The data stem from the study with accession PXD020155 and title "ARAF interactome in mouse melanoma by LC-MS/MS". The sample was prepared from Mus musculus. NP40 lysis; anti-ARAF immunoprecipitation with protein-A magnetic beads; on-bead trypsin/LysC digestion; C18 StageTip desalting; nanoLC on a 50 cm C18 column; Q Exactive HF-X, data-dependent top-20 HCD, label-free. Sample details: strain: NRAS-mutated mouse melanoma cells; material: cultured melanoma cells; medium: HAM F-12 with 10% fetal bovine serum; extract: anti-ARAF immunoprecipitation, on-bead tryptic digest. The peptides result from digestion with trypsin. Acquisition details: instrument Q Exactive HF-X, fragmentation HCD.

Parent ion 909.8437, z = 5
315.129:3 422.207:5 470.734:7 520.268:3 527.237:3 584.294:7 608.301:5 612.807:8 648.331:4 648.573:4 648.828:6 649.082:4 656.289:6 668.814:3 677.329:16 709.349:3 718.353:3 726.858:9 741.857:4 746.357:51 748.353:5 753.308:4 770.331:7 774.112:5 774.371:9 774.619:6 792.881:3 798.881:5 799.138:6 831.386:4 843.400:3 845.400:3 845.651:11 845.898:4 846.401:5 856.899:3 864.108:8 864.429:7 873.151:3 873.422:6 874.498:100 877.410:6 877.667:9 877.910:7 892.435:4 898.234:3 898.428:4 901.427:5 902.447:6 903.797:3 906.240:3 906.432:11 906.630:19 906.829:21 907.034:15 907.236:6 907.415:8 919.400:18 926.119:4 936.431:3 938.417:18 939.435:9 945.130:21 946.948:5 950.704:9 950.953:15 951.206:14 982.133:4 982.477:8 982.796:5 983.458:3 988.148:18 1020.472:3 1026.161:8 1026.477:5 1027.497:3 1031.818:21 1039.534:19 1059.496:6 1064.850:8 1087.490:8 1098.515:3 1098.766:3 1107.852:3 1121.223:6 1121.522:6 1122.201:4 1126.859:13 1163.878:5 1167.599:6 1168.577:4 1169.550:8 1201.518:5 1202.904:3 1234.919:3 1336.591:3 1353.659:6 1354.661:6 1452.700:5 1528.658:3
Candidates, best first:
- RPQYSNPPVQGEVMEGADNQGAGEQGRPVRQNMYRGYRPR (90%)
Calculated mass: 4544.1687 Da; Share of listed intensity explained: 43%; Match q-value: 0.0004; Species: Mus musculus; Stretches of unproven order: R1-N6, N19-R40
Fragment ions: 746.36 = b6, 906.83 = p-NH3^5+ M+2, 1031.82 = y27^3+, 945.13 = y25^3+, 1039.53 = b9, 906.63 = p-NH3^5+ M+1, 988.15 = y26^3+, 677.33 = b12^2+, 907.03 = p-NH3^5+ M+3, 1126.86 = y30^3+, 906.43 = p-NH3^5+, 726.86 = b13^2+, 864.11 = y22^3+, 1169.55 = y31^3+, 612.81 = b11^2+, 1064.85 = y28^3+, 470.73 = b8^2+, 584.29 = b10^2+, 1354.66 = b12 M+1, 902.45 = y23^3+, 1353.66 = b12, 1167.60 = b10, 1026.48 = b19-H2O^2+, 1452.70 = b13, 422.21 = b7^2+, 608.30 = internal PPVQGE, 926.12 = y24^3+, 315.13 = internal QGE, 668.81 = b12-NH3^2+, 718.35 = b13-NH3^2+, 843.40 = b7, 856.90 = b15^2+, 520.27 = b9^2+, 1234.92 = y33^3+, 906.24 = p-H2O^5+, 1107.85 = y29^3+